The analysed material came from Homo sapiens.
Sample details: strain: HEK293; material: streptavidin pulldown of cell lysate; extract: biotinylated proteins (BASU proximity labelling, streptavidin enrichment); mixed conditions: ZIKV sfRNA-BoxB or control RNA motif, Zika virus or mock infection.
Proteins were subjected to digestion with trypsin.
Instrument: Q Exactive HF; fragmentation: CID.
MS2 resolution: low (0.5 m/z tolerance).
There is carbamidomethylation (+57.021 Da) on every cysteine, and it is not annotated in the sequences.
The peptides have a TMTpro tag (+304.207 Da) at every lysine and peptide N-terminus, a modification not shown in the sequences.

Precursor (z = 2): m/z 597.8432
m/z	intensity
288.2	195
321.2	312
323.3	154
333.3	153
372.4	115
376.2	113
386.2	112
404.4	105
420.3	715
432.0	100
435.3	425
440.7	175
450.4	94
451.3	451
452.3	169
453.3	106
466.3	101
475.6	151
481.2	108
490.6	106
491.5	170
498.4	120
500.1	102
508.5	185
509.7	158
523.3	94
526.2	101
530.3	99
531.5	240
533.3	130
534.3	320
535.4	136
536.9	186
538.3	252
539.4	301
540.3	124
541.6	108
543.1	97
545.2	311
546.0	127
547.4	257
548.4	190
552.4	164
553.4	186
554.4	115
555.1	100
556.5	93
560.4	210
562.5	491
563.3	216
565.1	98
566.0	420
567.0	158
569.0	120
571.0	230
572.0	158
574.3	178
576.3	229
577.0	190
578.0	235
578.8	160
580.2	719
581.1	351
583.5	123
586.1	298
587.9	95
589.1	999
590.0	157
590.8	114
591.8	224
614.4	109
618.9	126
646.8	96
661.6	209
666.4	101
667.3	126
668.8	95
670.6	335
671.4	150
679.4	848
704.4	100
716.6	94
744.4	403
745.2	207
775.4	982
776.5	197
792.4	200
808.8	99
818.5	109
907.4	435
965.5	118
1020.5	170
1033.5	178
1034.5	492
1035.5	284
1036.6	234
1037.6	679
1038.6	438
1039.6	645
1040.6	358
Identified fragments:
ion	m/z
y2 +IR	288.2
y3 +Y	451.3
y6 +NPL	775.4
b1 +D	420.3
b2 +N	534.3
b4 +PL	744.4
b5 +Y	907.4
b6 +I	1020.5
b3-NH3	614.4
precursor-H2O²⁺	589.1
y3 isotope	452.3
b2 isotope	535.4
b4 isotope	745.2
y6 isotope	776.5
Best match: DNPLYIR
Match confidence: highly likely
Modified residues: only the fixed ones | Elemental formula: C48[13C]7H88N12[15N]2O15 | Intensity explained: 24% | Bonds covered: 5 of 6 | Organism: Homo sapiens | Stretches of unproven order: P3-L4